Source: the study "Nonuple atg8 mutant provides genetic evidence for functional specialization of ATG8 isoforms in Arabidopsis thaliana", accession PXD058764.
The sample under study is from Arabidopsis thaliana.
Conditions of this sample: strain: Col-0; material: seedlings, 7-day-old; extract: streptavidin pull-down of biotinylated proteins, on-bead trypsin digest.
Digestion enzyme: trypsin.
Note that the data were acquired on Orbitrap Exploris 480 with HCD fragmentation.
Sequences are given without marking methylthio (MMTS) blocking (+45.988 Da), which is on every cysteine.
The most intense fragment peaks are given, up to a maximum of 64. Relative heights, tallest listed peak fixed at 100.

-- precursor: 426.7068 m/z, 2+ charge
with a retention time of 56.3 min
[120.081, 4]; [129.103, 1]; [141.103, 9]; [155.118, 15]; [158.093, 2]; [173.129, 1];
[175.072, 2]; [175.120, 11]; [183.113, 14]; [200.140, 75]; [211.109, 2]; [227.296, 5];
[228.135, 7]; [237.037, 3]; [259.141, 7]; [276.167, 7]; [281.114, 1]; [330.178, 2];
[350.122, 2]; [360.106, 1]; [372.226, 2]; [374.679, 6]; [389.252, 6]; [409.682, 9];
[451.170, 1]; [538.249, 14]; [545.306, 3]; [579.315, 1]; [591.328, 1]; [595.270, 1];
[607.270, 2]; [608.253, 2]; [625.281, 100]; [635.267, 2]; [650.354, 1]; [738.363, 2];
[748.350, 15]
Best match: NISCLTR
ID confidence: 0.99
PTMs: only the fixed ones
Elemental formula: C33H61N11O11S2
Calculated monoisotopic mass: 851.3993 Da
Precursor error: -0.3 ppm
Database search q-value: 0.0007
Peak annotations: y1 (175.120) | y2 (276.167) | y3 (389.252) | y4 (538.249) | y5 (625.281) | y6 (738.363) | b2 (228.135) | y1-17 (158.093) | y2-17 (259.141) | y3-17 (372.226) | y5-18 (607.270) | y5-17 (608.253) | b2-17 (211.109) | a2 (200.140) | SC internal (237.037) | ISC internal (350.122) | SCLT internal (451.170)